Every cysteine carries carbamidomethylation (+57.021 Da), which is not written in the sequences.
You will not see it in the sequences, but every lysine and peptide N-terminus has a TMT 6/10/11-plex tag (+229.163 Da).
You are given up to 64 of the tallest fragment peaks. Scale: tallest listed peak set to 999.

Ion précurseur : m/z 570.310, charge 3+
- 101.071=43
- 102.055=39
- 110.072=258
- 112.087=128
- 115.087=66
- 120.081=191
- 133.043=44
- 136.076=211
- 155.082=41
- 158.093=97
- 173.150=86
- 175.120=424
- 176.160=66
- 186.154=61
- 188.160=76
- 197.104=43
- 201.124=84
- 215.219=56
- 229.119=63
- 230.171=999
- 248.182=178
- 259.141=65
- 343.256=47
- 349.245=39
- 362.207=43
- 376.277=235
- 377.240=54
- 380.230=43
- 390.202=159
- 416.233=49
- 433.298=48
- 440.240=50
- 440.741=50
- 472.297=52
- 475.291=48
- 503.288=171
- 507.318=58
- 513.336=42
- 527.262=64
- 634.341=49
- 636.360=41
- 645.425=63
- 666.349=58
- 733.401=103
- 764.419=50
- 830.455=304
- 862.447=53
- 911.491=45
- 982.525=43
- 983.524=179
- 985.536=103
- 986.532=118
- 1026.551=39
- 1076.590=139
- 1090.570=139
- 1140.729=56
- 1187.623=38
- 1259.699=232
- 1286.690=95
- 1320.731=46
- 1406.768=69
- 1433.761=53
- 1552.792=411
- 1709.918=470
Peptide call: CIYGRPGGPVFTR (0.99)
PTMs: only the fixed ones | Formula: C74[13C]4H122N21[15N]O19S | Monoisotopic mass: 1707.9082 Da | Share of listed intensity explained: 47% | Backbone bonds with an ion: 10 of 12 | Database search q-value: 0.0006 | Taxon: Homo sapiens | Observed mass: 1707.908 Da
Fragment matches: 175.120 is y1, 733.401 is y7, 830.455 is y8, 390.202 is b1, 503.288 is b2, 666.349 is b3, 440.240 is b5++, 1090.570 is b8, 1187.623 is b9, 1286.690 is b10, 1433.761 is b11, 158.093 is y1-NH3, 259.141 is y2-NH3, 1026.551 is y10-NH3, 862.447 is b5-NH3, 362.207 is a1, 475.291 is a2, 112.087 is immonium R-NH3, 120.081 is immonium F, 133.043 is immonium C(cam), 136.076 is immonium Y, 230.171 is whole tag, 440.741 is b5++ M+1

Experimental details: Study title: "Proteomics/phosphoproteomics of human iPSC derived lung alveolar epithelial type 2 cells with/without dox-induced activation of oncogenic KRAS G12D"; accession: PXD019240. Species sampled: Homo sapiens. Proteins were subjected to digestion with trypsin. What were the spectra measured on? Q Exactive HF-X. Processing: isotope clusters collapsed and converted to charge 1; other peaks left as measured.